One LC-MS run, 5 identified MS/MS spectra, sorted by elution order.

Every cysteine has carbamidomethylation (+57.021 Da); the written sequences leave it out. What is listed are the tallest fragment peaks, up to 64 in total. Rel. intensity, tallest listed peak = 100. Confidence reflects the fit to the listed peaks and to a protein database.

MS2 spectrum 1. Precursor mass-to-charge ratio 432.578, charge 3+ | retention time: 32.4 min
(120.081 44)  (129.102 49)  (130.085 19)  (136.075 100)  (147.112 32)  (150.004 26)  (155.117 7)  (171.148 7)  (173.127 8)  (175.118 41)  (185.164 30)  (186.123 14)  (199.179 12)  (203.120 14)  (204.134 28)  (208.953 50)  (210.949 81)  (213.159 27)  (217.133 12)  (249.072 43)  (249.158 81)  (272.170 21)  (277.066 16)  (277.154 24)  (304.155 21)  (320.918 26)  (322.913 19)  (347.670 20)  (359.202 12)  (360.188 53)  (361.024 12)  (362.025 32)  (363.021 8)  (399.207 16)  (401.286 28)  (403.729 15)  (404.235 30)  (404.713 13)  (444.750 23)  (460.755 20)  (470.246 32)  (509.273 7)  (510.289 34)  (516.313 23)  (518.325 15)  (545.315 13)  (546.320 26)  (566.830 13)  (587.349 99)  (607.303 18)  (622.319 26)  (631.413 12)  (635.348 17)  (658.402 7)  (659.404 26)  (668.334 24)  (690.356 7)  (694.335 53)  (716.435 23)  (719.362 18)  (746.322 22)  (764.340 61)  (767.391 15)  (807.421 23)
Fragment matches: 175.118 [y1 +R]; 399.207 [y3 +HS]; 470.246 [y4 +A]; 607.303 [y5 +H]; 304.155 [y5²⁺]; 694.335 [y6 +S]; 347.670 [y6²⁺]; 807.421 [y7 +L]; 460.755 [y8²⁺ +L]; 510.289 [y9²⁺ +V]; 566.830 [y10²⁺ +L]; 277.154 [b2 +YL]; 249.158 [a2]; 136.075 [imm(Y)]
Putative peptide: YLVLLSHAHSR, probability 0.99
Modified residues: none; Explained intensity: 28%

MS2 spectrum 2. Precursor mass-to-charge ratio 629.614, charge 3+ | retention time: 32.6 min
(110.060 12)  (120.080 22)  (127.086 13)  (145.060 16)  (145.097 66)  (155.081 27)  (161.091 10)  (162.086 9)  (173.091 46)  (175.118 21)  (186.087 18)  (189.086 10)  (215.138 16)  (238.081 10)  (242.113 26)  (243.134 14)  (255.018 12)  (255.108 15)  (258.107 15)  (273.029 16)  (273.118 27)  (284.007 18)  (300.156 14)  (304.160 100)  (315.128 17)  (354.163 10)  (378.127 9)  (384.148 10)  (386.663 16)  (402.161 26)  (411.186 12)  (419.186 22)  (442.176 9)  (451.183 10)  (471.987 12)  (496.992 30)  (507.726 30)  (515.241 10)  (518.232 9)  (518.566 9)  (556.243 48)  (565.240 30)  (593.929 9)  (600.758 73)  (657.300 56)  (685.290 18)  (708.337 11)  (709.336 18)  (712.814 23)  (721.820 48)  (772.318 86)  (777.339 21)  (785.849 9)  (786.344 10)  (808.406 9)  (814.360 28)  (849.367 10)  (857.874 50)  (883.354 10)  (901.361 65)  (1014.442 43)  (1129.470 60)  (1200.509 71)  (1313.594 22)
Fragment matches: 175.118 [y1 +R]; 304.160 [y2 +E]; 419.186 [y3 +D]; 556.243 [y4 +H]; 685.290 [y5 +E]; 772.318 [y6 +S]; 386.663 [y6²⁺]; 901.361 [y7 +E]; 451.183 [y7²⁺]; 1014.442 [y8 +L]; 507.726 [y8²⁺]; 1129.470 [y9 +D]; 565.240 [y9²⁺]; 1200.509 [y10 +A]; 600.758 [y10²⁺]; 1313.594 [y11 +L]; 657.300 [y11²⁺]; 721.820 [y12²⁺ +E]; 785.849 [y13²⁺ +Q]; 814.360 [y14²⁺ +G]; 857.874 [y15²⁺ +S]; 173.091 [b2 +AT]; 402.161 [y3-NH3]; 883.354 [y7-H2O]; 442.176 [y7-H2O²⁺]; 712.814 [y12-H2O²⁺]; 777.339 [y13-NH3²⁺]; 849.367 [y15-NH3²⁺]; 155.081 [b2-H2O]; 242.113 [b3-H2O]; 145.097 [a2]; 145.060 [internal SG]; 161.091 [internal TS-CO]; 186.087 [internal GQ]; 189.086 [internal TS]; 215.138 [internal EL-CO]; 243.134 [internal EL]; 255.108 [internal SGQ-H2O]; 258.107 [internal QE]; 273.118 [internal SGQ]; 300.156 [internal LAD]; 315.128 [internal GQE]; 786.344 [y13²⁺ M+1]
Putative peptide: ATSGQELADLESEHDER, probability 0.99
Modified residues: none; Explained intensity: 83%

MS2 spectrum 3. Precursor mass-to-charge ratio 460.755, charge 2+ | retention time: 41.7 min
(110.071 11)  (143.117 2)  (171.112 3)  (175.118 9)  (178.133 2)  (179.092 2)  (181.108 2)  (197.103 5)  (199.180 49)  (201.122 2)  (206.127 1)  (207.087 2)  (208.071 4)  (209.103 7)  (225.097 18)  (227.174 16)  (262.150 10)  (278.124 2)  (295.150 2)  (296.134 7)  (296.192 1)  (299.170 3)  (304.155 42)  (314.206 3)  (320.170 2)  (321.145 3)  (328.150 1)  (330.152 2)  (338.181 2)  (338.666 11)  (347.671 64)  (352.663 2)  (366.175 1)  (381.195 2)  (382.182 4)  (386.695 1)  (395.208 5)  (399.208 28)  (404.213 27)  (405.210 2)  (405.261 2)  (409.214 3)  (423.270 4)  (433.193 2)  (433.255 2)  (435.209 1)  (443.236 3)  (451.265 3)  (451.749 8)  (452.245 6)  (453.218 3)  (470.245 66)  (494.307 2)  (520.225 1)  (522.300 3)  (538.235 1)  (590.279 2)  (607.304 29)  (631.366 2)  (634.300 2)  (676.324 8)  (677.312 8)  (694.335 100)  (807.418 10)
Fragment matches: 175.118 [y1 +R]; 262.150 [y2 +S]; 399.208 [y3 +H]; 470.245 [y4 +A]; 607.304 [y5 +H]; 304.155 [y5²⁺]; 694.335 [y6 +S]; 347.671 [y6²⁺]; 807.418 [y7 +L]; 404.213 [y7²⁺]; 227.174 [b2 +LL]; 314.206 [b3 +S]; 451.265 [b4 +H]; 522.300 [b5 +A]; 381.195 [y3-H2O]; 382.182 [y3-NH3]; 453.218 [y4-NH3]; 590.279 [y5-NH3]; 295.150 [y5-H2O²⁺]; 676.324 [y6-H2O]; 677.312 [y6-NH3]; 338.666 [y6-H2O²⁺]; 395.208 [y7-H2O²⁺]; 296.192 [b3-H2O]; 433.255 [b4-H2O]; 199.180 [a2]; 423.270 [a4]; 494.307 [a5]; 451.749 [precursor-H2O²⁺]; 452.245 [precursor-NH3²⁺]; 181.108 [internal HA-CO]; 197.103 [internal SH-CO]; 201.122 [internal LS]; 207.087 [internal SH-H2O]; 209.103 [internal HA]; 225.097 [internal SH]; 278.124 [internal SHA-H2O]; 296.134 [internal SHA]; 320.170 [internal LSH-H2O]; 338.181 [internal LSH]; 433.193 [internal SHAH]; 110.071 [imm(H)]
Putative peptide: LLSHAHSR, probability 0.99
Modified residues: none; Explained intensity: 93%

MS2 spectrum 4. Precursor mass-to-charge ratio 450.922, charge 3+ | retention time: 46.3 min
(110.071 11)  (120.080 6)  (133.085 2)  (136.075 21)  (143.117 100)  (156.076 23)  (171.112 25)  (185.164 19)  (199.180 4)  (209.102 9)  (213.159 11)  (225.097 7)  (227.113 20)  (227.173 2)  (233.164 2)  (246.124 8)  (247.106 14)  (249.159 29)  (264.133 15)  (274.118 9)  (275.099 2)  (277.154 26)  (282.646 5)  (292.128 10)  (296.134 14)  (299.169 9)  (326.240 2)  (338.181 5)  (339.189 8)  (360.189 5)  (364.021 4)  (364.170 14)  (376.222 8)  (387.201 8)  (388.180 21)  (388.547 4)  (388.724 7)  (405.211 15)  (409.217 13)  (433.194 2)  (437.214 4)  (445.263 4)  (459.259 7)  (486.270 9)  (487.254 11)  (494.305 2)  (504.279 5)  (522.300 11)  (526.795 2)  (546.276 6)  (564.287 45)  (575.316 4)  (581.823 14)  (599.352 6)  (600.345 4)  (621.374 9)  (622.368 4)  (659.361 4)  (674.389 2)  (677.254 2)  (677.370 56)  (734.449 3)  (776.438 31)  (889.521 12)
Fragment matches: 156.076 [y1 +H]; 227.113 [y2 +A]; 364.170 [y3 +H]; 564.287 [y5 +LS]; 282.646 [y5²⁺]; 677.370 [y6 +L]; 339.189 [y6²⁺]; 776.438 [y7 +V]; 388.724 [y7²⁺]; 889.521 [y8 +L]; 445.263 [y8²⁺]; 526.795 [y9²⁺ +Y]; 171.112 [b2 +GL]; 299.169 [b3 +Q]; 575.316 [b5 +YL]; 674.389 [b6 +V]; 209.102 [y2-H2O]; 433.194 [y4-H2O]; 546.276 [y5-H2O]; 659.361 [y6-H2O]; 581.823 [y10-H2O²⁺]; 143.117 [a2]; 185.164 [internal LV-CO]; 199.180 [internal LL-CO]; 213.159 [internal LV]; 225.097 [internal SH]; 227.173 [internal LL]; 249.159 [internal YL-CO]; 264.133 [internal QY-CO]; 277.154 [internal YL]; 292.128 [internal QY]; 296.134 [internal SHA]; 326.240 [internal LVL]; 338.181 [internal LSH]; 376.222 [internal YLV]; 405.211 [internal LQY]; 409.217 [internal LSHA]; 504.279 [internal QYLV]; 110.071 [imm(H)]; 136.075 [imm(Y)]
Putative peptide: GLQYLVLLSHAH, probability 0.99
Modified residues: none; Explained intensity: 80%

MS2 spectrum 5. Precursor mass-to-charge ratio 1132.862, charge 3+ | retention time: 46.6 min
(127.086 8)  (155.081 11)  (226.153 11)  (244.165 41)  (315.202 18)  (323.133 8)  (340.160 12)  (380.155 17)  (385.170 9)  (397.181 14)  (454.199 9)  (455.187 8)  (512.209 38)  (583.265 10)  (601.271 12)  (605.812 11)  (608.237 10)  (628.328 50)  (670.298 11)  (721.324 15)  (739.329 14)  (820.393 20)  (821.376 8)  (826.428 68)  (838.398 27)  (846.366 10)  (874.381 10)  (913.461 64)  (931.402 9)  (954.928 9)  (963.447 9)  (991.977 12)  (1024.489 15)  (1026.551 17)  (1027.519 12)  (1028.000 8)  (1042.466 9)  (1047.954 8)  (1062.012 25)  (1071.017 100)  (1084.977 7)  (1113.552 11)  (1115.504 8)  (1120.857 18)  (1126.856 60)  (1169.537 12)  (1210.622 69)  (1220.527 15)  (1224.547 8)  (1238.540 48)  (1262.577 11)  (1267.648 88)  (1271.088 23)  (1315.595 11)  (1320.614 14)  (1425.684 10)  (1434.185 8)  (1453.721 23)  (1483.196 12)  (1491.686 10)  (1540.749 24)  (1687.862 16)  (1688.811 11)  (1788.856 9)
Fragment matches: 244.165 [y2 +PK]; 315.202 [y3 +A]; 628.328 [y6 +PSE]; 826.428 [y8 +PT]; 913.461 [y9 +S]; 1026.551 [y10 +L]; 1210.622 [y12 +PS]; 605.812 [y12²⁺]; 1267.648 [y13 +G]; 1453.721 [y14 +W]; 1540.749 [y15 +S]; 1788.856 [y17 +TF]; 991.977 [y19²⁺ +GH]; 1071.017 [y21²⁺ +SA]; 155.081 [b2 +PG]; 340.160 [b4 +GQ]; 455.187 [b5 +D]; 512.209 [b6 +G]; 226.153 [y2-H2O]; 1062.012 [y21-H2O²⁺]; 1434.185 [y27-H2O²⁺]; 323.133 [b4-NH3]; 846.366 [b17-H2O²⁺]; 1084.977 [b21-H2O²⁺]; 127.086 [a2]; 1126.856 [precursor-H2O³⁺]; 385.170 [internal PSEA]
Putative peptide: PGGQDGGLVWECSAGHTFSWGPSLSPTPSEAPK, probability 0.85
Modified residues: only the fixed ones; Explained intensity: 62%

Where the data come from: Sample organism: Homo sapiens. Ion dissociation was performed by HCD.